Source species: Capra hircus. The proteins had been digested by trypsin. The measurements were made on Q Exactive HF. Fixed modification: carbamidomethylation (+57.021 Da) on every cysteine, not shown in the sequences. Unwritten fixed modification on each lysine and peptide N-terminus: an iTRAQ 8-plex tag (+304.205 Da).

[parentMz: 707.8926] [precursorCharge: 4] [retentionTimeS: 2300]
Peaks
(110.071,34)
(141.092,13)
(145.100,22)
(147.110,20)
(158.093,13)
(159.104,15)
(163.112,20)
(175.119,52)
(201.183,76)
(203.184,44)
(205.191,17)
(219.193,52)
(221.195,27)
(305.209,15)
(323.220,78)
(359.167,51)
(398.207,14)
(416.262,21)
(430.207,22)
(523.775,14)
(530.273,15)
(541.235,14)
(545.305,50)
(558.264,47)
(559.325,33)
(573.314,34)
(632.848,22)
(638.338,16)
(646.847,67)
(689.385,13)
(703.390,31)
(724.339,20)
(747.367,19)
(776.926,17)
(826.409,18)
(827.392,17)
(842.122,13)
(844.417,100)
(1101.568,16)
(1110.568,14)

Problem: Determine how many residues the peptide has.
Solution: It contains 19 residues.

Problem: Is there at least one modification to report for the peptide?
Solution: No.

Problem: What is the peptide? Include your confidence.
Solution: RSDAQPSVFLFKPSDEQLR
Probability correct: 99%
Other contenders: none close

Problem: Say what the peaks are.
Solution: 158.093 (y1-NH3); 175.119 (y1); 416.262 (y3); 523.775 (b7^2+); 545.305 (y4); 573.314 (b8^2+); 638.338 (b9-NH3^2+); 646.847 (b9^2+); 703.390 (b10^2+); 747.367 (y6); 776.926 (b11^2+); 826.409 (y7-H2O); 827.392 (y7-NH3); 844.417 (y7)

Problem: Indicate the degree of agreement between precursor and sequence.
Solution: Referenced to the computed m/z of 707.8933, the error is -1.0 ppm.

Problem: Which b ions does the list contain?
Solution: b7, b8, b9, b10 and b11.

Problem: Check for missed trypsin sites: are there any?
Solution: n = 1; after R1.

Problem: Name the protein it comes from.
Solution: Ig-like domain-containing protein (A0A8C2NQS3), residues 117 to 135.